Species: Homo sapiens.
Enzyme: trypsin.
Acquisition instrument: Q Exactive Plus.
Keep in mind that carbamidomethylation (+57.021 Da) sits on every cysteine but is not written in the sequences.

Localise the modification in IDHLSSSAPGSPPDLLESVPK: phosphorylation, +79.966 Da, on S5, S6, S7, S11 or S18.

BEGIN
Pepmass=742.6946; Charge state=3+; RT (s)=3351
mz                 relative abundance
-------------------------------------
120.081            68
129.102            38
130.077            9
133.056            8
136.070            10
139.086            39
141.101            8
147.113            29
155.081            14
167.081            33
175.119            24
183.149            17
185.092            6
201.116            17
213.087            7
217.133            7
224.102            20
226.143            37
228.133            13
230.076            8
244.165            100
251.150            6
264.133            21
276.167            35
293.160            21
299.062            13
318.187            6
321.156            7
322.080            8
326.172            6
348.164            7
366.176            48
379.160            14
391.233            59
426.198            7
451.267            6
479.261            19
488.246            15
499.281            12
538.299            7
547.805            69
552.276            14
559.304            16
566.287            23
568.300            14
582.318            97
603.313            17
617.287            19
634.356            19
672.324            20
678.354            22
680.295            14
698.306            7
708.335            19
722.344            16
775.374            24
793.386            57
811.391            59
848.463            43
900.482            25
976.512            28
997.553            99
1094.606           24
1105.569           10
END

The observation of y13^2 at 708.335 and b8 at 811.391 is consistent with S11 and inconsistent with S7. The fragment evidence, y13^2 at 708.335 and b8 at 811.391, agrees with S11 but not with S6. The assignment to S11 agrees with b5 at 566.287, y13^2 at 708.335 and b8 at 811.391, while the assignment to S5 does not. The modification is assigned to S11: IDHLSSSAPGS[+79.9663]PPDLLESVPK.

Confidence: near certain
Fragment assignments: 147.11 -> y1 | 244.17 -> y2 | 559.30 -> y5 | 997.55 -> y9 | 499.28 -> y9^2 | 1094.61 -> y10 | 547.81 -> y10^2 | 708.34 -> y13^2 | 366.18 -> b3 | 479.26 -> b4 | 566.29 -> b5 | 811.39 -> b8 | 129.10 -> y1-H2O | 582.32 -> y11-H3PO4^2 | 348.16 -> b3-H2O | 722.34 -> b7-H2O | 793.39 -> b8-H2O | 451.27 -> a4 | 538.30 -> a5 | 155.08 -> internal-PG | 185.09 -> internal-PD-CO | 213.09 -> internal-PD | 251.15 -> internal-HL | 322.08 -> internal-PGS[+79.9663] | 326.17 -> internal-PDL | 568.30 -> internal-PDLLE